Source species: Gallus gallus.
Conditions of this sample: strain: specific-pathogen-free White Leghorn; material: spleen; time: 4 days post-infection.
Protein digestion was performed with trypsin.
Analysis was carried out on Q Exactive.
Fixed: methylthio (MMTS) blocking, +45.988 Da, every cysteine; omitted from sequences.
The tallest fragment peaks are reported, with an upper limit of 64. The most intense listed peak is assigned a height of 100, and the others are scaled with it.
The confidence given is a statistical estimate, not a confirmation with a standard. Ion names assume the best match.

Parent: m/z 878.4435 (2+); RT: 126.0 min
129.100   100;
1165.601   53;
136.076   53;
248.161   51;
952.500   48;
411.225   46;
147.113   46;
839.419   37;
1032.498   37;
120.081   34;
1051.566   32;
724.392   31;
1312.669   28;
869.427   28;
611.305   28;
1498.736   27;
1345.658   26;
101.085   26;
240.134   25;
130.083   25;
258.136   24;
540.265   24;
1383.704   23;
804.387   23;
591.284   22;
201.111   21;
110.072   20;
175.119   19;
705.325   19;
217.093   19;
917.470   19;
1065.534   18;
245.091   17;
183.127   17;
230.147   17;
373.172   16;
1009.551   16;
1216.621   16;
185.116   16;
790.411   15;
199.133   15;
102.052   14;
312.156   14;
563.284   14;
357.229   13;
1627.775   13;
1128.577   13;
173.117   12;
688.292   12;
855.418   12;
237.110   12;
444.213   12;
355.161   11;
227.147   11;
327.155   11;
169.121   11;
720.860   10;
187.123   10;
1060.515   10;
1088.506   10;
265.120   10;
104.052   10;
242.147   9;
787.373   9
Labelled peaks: imm(F) 120.081, imm(Y) 136.076, y1 147.113, a2 230.147, b2-H2O 240.134, y2 248.161, internal-YT 265.120, b3-H2O 355.161, b3 373.172, y3 411.225, b4 444.213, y4 540.265, a5 563.284, b5 591.284, y5 611.305, b6-NH3 688.292, b6 705.325, y6 724.392, b7-NH3 787.373, b7 804.387, y7 839.419, precursor-H2O++ 869.427, b8 917.470, y8 952.500, b9 1032.498, y9 1051.566, b10-NH3 1128.577, y10 1165.601, b11 1216.621, y11 1312.669, b12 1345.658, y12 1383.704, y13 1498.736, y14 1627.775
Best match: KEDAFNVLDLAEYTK (prob. 99%)
Mods: none | Elemental formula: C79H122N18O27 | Calculated mass: 1754.8727 Da | Error: -0.1 ppm | Protein match: FUN14 domain-containing protein 2 (FUNDC2, A0A1D5PY21) | Residues: 40-54 | Taxon: Gallus gallus | Measured neutral mass: 1754.872 Da | Residues the ladder does not order: none